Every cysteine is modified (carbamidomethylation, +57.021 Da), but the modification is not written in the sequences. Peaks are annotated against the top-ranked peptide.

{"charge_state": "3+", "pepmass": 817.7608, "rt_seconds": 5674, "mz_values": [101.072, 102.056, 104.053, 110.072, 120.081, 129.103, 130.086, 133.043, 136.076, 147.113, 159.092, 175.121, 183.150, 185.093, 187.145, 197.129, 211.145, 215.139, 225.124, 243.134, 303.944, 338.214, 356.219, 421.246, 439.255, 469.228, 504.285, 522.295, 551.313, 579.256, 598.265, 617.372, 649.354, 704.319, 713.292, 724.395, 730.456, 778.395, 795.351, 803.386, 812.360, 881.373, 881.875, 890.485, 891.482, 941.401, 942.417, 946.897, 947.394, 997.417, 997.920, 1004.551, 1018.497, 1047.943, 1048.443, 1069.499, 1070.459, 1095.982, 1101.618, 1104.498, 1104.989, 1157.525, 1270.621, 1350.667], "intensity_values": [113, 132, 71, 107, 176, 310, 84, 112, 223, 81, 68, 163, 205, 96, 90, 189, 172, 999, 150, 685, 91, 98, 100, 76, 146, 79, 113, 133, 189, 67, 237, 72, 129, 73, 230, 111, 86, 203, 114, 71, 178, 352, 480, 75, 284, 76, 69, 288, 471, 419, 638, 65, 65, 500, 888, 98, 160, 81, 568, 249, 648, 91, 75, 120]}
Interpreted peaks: 147.113 = y1 | 649.354 = y6 | 778.395 = y7 | 891.482 = y8 | 1004.551 = y9 | 1101.618 = y10 | 551.313 = y10^2+ | 617.372 = b5 | 730.456 = b6 | 890.485 = b7 | 1350.667 = b11 | 129.103 = y1-18 | 130.086 = y1-17 | 101.072 = imm. Q | 102.056 = imm. E | 120.081 = imm. F | 133.043 = imm. C(cam)
Top hit: KLEVFLCCATQPIIESSTNIK (good)
Theoretical neutral mass: 2450.2549 Da | Bond coverage: 9 of 20 | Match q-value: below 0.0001 | Taxon: Mus musculus | Observed mass: 2450.261 Da | Order taken from the database: K1-F5, C8-Q11, S16-I20

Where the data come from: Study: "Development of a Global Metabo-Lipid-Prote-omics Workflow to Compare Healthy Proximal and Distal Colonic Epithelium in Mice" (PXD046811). The biological source of the sample is Mus musculus. Sample details: genotype: wild type; health: healthy. Enzymatic digestion was performed using trypsin. Acquisition details: instrument Q Exactive HF-X, fragmentation HCD.